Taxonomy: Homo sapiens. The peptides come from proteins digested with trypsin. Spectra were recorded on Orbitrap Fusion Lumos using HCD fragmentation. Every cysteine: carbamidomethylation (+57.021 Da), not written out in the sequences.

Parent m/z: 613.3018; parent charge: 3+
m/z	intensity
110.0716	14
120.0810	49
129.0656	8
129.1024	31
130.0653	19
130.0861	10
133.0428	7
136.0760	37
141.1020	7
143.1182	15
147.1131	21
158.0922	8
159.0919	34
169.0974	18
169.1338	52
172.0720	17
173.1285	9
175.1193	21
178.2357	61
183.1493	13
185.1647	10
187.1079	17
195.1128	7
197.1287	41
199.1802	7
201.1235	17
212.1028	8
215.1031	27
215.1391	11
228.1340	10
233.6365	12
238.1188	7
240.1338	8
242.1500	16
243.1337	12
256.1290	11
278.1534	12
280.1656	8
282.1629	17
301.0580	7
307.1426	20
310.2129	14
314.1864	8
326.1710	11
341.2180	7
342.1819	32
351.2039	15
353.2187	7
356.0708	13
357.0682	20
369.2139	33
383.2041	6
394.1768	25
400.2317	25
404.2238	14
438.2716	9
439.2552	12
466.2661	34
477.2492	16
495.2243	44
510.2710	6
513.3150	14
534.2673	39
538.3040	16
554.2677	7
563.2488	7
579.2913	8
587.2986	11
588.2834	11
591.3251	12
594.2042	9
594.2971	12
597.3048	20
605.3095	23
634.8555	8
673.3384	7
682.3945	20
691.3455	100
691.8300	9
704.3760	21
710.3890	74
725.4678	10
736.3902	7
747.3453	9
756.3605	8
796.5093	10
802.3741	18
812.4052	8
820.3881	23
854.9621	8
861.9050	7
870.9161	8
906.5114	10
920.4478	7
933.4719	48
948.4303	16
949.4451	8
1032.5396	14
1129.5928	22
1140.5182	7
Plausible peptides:
* VDLQEINNWVQAQMK and a sodium ion in place of a proton (+21.982 Da), position not fixed by the fragments (prob. 40%)
* something else (prob. 60%)
Identified fragments: 159.0919 immonium W; 129.1024 y_1-H2O; 215.1031 b_2; 605.3095 y_5; 704.3760 y_6; 147.1131 y_1; 187.1079 a_2; 477.2492 y_4; 278.1534 y_2; 588.2834 y_5-NH3; 130.0861 y_1-NH3; 747.3453 y_12-NH3^2+; 691.8300 y_11^2+; 812.4052 y_13^2+